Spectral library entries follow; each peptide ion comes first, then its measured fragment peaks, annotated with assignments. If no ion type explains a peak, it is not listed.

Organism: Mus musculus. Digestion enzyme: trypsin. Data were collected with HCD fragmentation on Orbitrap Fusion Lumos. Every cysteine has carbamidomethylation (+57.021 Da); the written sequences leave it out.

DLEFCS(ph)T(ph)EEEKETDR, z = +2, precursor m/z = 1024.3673
#1 175.118 / 55 "y1"
#2 201.123 / 94 "a2"
#3 229.119 / 100 "b2"
#4 358.162 / 99 "b3"
#5 520.235 / 44 "y4"
#6 906.416 / 34 "y7"
#7 1035.458 / 21 "y8"
Probability: 0.99